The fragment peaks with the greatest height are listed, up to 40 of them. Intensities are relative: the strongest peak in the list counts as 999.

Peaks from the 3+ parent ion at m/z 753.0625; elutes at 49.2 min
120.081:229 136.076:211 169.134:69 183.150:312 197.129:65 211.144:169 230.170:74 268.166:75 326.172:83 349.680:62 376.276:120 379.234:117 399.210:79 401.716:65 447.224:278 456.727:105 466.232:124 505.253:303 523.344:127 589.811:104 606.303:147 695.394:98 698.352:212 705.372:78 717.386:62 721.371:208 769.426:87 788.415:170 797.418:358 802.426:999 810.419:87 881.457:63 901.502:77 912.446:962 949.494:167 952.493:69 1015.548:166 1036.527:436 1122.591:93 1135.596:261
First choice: [+229.1629]-GC[+57.0215]PPGVDPIVSFPVALSC[+57.0215]R [very high, 99%]
Modifications: a TMT 6/10/11-plex tag on the N-terminus, carbamidomethylation on C2 and carbamidomethylation on C18
Molecular formula: C97[13C]4H162N25[15N]O28S2
Calculated monoisotopic mass: 2256.1598 Da
Error: +2.6 ppm
Intensity explained: 71%
Bond coverage: 10 of 18
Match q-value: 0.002
Precursor neutral mass: 2256.166 Da
Termini: one end was not made by the enzyme
Order not fixed by the main ion series: G1-C2, P3-G5, P8-I9, A15-R19
Marked peaks:
  802.426 y7+
  912.446 b7+
  1036.527 y9+
  797.418 b6+
  183.150 internal PI-CO
  447.224 b2+
  1135.596 y10+
  120.081 Imm-F
  698.352 b5+
  211.144 internal PI
  949.494 y8+
  606.303 y5+
  466.232 internal PPGVD
  1122.591 b9+
  769.426 a6+
  326.172 internal DPI
  705.372 y6+
  268.166 internal PVA
  230.170 tag ion
  169.134 internal PV-CO
  197.129 internal PV
  401.716 y7++

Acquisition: The analysed material came from Rattus norvegicus. The sample: material: adenohypophysis; multiplexed conditions: negative control and GnRH (gonadorelin) treated. Enzymatic digestion was performed using trypsin. The mass spectrometer used was Q Exactive HF, with HCD as the fragmentation method.